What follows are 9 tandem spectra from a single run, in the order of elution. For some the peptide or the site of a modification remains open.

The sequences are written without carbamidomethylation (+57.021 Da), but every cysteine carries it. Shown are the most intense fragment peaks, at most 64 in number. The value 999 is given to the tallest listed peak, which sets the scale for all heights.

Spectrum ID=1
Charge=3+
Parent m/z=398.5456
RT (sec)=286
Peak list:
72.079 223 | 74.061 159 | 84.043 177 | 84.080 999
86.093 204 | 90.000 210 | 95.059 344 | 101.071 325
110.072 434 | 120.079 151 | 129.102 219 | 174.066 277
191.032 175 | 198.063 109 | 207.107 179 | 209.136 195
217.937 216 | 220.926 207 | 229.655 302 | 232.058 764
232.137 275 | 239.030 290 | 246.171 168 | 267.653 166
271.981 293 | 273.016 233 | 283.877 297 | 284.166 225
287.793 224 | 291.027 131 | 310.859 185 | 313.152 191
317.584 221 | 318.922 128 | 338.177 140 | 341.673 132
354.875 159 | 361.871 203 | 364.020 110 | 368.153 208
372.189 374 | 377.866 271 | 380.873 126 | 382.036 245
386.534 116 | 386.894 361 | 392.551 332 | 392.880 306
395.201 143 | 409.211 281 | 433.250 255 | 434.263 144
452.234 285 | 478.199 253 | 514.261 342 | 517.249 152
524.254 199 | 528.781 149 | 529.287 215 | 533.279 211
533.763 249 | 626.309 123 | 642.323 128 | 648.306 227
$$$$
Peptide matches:
- HVITTQTEHK (fairly confident)
Interpreted peaks: 72.079 (immonium V), 74.061 (y1^2+), 84.043 (immonium E-H2O), 84.080 (immonium K-NH3), 101.071 (immonium Q), 110.072 (immonium H), 129.102 (y1-H2O), 207.107 (y3^2+), 209.136 (a2), 267.653 (b5-H2O^2+), 313.152 (y5-NH3^2+), 368.153 (internal TEH), 372.189 (y6^2+), 392.551 (p-H2O^3+), 395.201 (y3-H2O), 433.250 (b4-H2O), 514.261 (y4), 524.254 (b9^2+), 528.781 (y9^2+), 642.323 (y5)

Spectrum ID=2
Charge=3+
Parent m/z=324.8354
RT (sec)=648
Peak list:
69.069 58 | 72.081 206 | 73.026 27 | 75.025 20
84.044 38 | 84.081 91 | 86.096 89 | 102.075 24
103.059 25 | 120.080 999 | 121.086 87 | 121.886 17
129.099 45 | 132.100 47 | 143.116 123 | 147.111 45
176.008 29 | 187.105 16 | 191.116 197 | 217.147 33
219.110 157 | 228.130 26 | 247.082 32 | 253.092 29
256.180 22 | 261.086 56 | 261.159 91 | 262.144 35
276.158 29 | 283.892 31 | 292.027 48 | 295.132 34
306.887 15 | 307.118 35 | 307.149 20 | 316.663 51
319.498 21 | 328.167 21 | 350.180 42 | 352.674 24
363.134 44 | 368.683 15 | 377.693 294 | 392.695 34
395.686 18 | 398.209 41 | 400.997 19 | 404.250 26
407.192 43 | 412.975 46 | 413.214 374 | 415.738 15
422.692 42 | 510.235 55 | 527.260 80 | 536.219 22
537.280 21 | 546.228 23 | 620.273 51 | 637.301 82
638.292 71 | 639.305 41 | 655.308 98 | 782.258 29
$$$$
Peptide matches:
- FAVQEHNK (confident)
Interpreted peaks: 72.081 (immonium V), 84.044 (immonium E-H2O), 84.081 (immonium K-NH3), 120.080 (immonium F), 147.111 (y1), 191.116 (a2), 219.110 (b2), 228.130 (internal VQ), 261.159 (y2), 328.167 (y5^2+), 368.683 (y6-H2O^2+), 377.693 (y6^2+), 398.209 (y3), 413.214 (y7^2+), 510.235 (y4-NH3), 527.260 (y4), 637.301 (y5-H2O), 638.292 (y5-NH3), 655.308 (y5)

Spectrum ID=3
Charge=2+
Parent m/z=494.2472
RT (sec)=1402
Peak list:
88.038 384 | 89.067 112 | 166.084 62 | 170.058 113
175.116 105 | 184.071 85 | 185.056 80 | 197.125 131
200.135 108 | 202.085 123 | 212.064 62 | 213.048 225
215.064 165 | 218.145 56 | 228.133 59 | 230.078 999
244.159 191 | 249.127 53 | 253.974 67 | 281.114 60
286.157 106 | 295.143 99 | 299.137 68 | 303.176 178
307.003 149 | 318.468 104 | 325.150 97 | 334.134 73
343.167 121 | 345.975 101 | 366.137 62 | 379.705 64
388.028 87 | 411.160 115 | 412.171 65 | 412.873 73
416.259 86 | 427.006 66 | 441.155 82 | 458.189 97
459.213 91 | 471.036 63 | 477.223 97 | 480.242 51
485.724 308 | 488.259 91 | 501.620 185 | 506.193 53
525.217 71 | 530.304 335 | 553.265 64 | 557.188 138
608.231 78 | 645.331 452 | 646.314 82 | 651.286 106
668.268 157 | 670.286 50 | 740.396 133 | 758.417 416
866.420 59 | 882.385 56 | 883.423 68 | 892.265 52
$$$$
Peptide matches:
- NDDIGGQIR (doubtful)
- NDIDGGQIR (doubtful)
The order of two neighbouring residues is in doubt.
Interpreted peaks for the first candidate: 88.038 (immonium D), 175.116 (y1), 202.085 (a2), 212.064 (b2-H2O), 213.048 (b2-NH3), 228.133 (internal IGG), 230.078 (b2), 379.705 (y7^2+), 416.259 (y3), 441.155 (b4-NH3), 458.189 (b4), 530.304 (y5), 740.396 (y7-H2O), 758.417 (y7)

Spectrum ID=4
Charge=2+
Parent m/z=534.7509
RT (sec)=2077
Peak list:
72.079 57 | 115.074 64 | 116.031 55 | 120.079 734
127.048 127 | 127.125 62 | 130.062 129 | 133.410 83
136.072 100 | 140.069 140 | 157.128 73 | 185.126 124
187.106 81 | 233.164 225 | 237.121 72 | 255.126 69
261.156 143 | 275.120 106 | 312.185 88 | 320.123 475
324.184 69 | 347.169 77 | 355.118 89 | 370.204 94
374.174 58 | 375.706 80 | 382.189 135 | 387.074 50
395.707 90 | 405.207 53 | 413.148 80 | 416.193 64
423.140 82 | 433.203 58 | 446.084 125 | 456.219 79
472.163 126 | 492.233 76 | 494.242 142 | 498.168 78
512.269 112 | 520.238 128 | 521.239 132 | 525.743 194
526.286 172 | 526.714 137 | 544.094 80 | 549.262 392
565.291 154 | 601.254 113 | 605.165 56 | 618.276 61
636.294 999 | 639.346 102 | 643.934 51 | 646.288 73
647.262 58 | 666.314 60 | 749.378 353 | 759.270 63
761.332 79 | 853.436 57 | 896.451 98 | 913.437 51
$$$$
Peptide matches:
- GDFLSGTTDR (confident)
Interpreted peaks: 120.079 (immonium F), 320.123 (b3), 433.203 (b4), 492.233 (y4), 520.238 (b5), 525.743 (p-H2O^2+), 549.262 (y5), 618.276 (y6-H2O), 636.294 (y6), 749.378 (y7), 896.451 (y8)

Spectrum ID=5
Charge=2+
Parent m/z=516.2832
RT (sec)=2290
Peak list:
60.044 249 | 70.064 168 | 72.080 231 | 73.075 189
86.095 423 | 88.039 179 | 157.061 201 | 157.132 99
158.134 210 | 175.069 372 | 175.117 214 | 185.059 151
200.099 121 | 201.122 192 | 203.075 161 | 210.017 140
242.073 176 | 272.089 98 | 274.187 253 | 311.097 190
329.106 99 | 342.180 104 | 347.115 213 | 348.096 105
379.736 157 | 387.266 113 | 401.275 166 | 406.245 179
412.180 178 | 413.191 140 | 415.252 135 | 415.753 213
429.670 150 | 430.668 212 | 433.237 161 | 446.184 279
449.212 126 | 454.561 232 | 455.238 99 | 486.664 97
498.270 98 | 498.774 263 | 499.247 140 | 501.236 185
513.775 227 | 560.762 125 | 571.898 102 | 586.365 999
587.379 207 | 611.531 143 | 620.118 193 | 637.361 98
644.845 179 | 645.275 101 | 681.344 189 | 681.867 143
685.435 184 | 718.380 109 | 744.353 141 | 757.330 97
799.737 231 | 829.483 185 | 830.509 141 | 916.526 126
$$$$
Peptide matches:
- DSSGVAQLVR (fairly confident)
Interpreted peaks: 60.044 (immonium S), 72.080 (immonium V), 86.095 (immonium L/I), 88.039 (a1), 175.069 (a2), 175.117 (y1), 185.059 (b2-H2O), 272.089 (b3-H2O), 274.187 (y2), 329.106 (b4-H2O), 347.115 (b4), 387.266 (y3), 406.245 (y8-H2O^2+), 415.252 (y8^2+), 446.184 (b5), 586.365 (y5), 645.275 (b7), 685.435 (y6), 829.483 (y8), 916.526 (y9)

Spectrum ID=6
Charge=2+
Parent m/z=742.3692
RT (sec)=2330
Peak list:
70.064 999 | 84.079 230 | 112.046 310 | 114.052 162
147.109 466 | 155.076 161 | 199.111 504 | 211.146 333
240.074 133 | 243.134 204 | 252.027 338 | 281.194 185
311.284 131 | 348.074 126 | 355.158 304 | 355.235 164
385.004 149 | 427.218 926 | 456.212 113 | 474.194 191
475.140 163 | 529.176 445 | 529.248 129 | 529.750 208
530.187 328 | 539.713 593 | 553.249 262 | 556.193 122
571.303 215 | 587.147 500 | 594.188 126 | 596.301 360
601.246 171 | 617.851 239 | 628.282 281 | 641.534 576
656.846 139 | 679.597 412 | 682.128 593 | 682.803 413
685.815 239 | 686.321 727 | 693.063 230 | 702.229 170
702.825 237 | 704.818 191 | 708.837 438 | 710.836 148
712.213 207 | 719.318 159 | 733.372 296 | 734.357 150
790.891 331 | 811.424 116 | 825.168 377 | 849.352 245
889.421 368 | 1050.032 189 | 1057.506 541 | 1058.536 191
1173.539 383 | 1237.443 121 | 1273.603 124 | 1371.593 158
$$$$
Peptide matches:
- IPTDPAAVEENEAK (fairly confident)
Interpreted peaks: 70.064 (immonium P), 211.146 (b2), 355.158 (internal DPAA), 427.218 (b4), 628.282 (y12-H2O^2+), 685.815 (y13^2+), 719.318 (y6), 733.372 (p-H2O^2+), 889.421 (y8), 1057.506 (y10), 1273.603 (y12)

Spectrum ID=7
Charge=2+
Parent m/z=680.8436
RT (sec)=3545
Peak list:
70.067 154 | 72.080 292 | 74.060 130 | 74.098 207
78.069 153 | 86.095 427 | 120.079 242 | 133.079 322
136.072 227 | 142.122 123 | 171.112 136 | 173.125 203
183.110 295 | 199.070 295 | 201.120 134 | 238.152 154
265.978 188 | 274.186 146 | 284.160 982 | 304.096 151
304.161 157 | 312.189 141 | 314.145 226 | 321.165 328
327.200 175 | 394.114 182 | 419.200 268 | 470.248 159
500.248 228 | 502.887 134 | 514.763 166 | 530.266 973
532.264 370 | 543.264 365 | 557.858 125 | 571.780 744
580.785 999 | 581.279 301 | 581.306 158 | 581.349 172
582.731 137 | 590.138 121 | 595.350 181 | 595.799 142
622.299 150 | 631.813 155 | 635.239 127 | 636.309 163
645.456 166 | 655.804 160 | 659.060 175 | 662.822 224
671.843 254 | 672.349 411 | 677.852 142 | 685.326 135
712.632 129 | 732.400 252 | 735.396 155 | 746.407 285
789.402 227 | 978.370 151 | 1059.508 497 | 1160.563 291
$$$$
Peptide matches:
- VTTPDDMLLAER (fairly confident)
Interpreted peaks: 70.067 (immonium P), 72.080 (immonium V), 74.060 (immonium T), 86.095 (immonium L/I), 183.110 (b2-H2O), 201.120 (b2), 284.160 (b3-H2O), 304.161 (y2), 530.266 (y9^2+), 571.780 (y10-H2O^2+), 580.785 (y10^2+), 622.299 (y11-H2O^2+), 671.843 (p-H2O^2+), 672.349 (p-H2O^2+ isotope), 685.326 (internal PDDMLL), 732.400 (y6), 1059.508 (y9), 1160.563 (y10)

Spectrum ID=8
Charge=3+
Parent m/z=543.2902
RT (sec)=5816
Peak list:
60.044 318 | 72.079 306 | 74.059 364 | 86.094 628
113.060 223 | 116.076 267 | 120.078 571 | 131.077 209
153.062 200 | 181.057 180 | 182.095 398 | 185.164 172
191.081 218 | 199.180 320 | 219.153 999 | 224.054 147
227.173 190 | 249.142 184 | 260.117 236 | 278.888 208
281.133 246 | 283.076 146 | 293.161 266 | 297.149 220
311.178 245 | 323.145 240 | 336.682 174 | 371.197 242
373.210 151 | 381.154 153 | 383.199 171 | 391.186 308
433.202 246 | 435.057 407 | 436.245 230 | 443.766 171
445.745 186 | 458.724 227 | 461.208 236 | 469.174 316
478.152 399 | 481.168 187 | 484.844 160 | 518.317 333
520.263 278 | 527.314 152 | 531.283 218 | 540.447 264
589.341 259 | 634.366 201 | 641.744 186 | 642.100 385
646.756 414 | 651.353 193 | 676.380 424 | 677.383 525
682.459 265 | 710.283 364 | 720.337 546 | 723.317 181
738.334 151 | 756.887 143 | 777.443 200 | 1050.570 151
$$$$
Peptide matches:
- VFGEFGTITSAVLMR (fairly confident)
Interpreted peaks: 60.044 (immonium S), 72.079 (immonium V), 74.059 (immonium T), 86.094 (immonium L/I), 120.078 (immonium F), 219.153 (a2), 433.202 (b4), 518.317 (y4), 589.341 (y5), 676.380 (y6), 720.337 (b7-H2O), 738.334 (b7), 777.443 (y7)

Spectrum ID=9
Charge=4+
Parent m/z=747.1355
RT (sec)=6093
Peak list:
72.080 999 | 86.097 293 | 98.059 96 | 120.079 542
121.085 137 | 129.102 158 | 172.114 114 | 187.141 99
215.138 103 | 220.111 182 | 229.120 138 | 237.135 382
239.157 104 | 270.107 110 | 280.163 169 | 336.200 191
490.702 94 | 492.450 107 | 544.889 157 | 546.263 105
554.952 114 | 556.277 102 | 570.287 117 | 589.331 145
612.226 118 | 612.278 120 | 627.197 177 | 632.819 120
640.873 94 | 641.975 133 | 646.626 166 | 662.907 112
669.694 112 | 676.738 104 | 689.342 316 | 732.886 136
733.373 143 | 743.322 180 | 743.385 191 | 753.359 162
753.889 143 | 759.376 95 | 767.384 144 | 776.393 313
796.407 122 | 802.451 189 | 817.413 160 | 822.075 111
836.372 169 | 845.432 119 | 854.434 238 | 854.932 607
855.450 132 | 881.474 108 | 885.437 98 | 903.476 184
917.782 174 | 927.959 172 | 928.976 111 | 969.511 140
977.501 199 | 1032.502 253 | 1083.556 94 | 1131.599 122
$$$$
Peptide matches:
- VHVLTDGRDVLDGSSVGFVETLENDLAK (fairly confident)
Interpreted peaks: 72.080 (immonium V), 86.097 (immonium L/I), 120.079 (immonium F), 129.102 (y1-H2O), 187.141 (internal LT-CO), 215.138 (internal LT), 237.135 (b2), 336.200 (b3), 689.342 (y6), 732.886 (b14^2+), 767.384 (b15-H2O^2+), 776.393 (b15^2+), 796.407 (y15-NH3^2+), 817.413 (b16-NH3^2+), 845.432 (b17-H2O^2+), 854.434 (b17^2+), 903.476 (y8), 927.959 (b18^2+), 977.501 (b19^2+), 1032.502 (y9), 1083.556 (b21-H2O^2+), 1131.599 (y10)

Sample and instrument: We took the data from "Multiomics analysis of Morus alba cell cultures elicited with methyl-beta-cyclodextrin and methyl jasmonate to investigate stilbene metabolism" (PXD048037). Organism: Morus alba. The sample: material: suspension culture cells; extract: total protein, phenol extraction, tryptic digest. The proteins underwent trypsin digestion. Fragmentation by CID; spectra measured on 6550 iFunnel Q-TOF LC/MS.